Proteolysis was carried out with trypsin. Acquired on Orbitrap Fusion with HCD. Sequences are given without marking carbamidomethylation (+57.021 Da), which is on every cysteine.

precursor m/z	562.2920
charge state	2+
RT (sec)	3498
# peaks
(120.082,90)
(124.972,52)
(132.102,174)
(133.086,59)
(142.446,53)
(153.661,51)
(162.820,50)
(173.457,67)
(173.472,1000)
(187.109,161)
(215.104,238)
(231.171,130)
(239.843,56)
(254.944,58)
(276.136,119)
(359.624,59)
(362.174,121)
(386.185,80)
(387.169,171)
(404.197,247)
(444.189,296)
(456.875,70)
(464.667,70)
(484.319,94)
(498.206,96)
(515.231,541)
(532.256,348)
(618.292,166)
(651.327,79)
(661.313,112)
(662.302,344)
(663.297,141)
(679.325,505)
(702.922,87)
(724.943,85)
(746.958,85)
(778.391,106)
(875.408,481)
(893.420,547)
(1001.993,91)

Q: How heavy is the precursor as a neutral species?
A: First m/z − 1.00728, then × 2: 1122.569 Da.

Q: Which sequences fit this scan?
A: QFQGAFVDVL
Confidence in the match: almost certain, 99%
Also possible: none found

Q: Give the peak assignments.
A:
ion	m/z
Imm-F	120.08
y1	132.10
int. VD-28	187.11
int. VD	215.10
y2	231.17
b2	276.14
int. FVD	362.17
b3-18	386.19
b3-17	387.17
b3	404.20
b4-17	444.19
b5-17	515.23
b5	532.26
a6	651.33
b6-18	661.31
b6-17	662.30
b6	679.33
b7	778.39
b8-18	875.41
b8	893.42

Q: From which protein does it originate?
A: Reticulon-like protein (rtn1, B6JZ25), residues 222 to 231.

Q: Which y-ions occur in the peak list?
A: y1 and y2.

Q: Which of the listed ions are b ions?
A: b2, b3, b5, b6, b7 and b8.

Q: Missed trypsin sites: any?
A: No missed sites.